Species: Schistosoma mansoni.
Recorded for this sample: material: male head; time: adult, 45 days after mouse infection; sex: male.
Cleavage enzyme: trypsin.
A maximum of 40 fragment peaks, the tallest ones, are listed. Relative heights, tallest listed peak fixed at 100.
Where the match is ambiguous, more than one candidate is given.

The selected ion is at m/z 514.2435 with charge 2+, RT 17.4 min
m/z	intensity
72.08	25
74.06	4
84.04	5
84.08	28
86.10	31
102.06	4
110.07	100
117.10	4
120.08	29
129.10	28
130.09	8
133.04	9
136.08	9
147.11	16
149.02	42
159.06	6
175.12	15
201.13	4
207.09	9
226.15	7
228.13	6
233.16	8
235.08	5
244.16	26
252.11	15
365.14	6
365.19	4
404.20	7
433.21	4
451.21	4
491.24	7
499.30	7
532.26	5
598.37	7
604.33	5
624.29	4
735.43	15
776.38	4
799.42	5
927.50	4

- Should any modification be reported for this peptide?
  Yes, modified as follows: carbamidomethylation on C7.

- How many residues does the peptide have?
  Length: 9 residues.

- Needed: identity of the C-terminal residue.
  K (lysine).

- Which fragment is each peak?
  147.11 [y1 +K], 244.16 [y2 +P], 404.20 [y3 +C[Carbamidomethyl]], 532.26 [y5 +GA], 776.38 [y7 +ML], 252.11 [b2 +HN], 624.29 [b6], 129.10 [y1-H2O], 130.09 [y1-NH3], 226.15 [y2-H2O], 235.08 [b2-NH3], 365.14 [b3-H2O], 84.08 [immonium K-NH3], 86.10 [immonium L/I], 110.07 [immonium H], 133.04 [immonium C(cam)]

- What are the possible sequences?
  HNMLGAC[Carbamidomethyl]PK
Match confidence: very strong